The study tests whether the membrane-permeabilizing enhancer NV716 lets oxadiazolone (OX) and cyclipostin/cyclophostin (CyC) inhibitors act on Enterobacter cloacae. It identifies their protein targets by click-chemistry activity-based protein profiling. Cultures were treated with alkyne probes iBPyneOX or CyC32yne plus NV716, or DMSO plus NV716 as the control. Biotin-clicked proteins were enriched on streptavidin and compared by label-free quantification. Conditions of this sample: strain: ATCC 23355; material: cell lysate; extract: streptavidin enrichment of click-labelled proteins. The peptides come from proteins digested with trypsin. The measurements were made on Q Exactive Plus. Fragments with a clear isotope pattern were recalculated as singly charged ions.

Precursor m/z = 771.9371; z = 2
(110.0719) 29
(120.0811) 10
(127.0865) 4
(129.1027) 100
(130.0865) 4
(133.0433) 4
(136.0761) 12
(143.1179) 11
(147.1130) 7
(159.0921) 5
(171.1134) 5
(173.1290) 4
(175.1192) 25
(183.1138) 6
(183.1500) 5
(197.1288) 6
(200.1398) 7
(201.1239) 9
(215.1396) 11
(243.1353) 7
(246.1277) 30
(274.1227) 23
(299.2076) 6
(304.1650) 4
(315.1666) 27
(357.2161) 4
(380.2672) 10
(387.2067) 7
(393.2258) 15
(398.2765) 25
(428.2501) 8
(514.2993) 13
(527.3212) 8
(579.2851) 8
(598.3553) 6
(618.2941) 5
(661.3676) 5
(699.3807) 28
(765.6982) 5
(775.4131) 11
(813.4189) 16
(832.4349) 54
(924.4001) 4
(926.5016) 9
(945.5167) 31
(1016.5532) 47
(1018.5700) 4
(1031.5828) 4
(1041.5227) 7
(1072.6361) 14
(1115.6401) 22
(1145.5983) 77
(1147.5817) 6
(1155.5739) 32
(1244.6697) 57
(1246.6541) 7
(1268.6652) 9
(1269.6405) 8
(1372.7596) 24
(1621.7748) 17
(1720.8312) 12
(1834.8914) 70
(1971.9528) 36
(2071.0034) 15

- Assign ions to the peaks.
  imm. F at 120.08; a2 at 143.12; b2 at 171.11; y1 at 175.12; b3 at 299.21; y2 at 304.17; internal KVE at 357.22; b4-H2O at 380.27; b4 at 398.28; internal KVEA at 428.25; y4 at 514.30; b5 at 527.32; b6 at 598.36; y5 at 661.37; y6 at 775.41; y7 at 832.43; y8 at 945.52; y9 at 1016.55; y10 at 1145.60; y11 at 1244.67; y12 at 1372.76

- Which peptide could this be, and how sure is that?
  GIKVEALGNFPIER (almost certain, 99%)

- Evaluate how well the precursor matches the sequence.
  Theory gives m/z 771.9356; the error is then +2.0 ppm.

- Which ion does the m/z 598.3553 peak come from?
  m/z 598.3553 corresponds to b6, i.e. the first 6 residues (GIKVEA), charge 1+.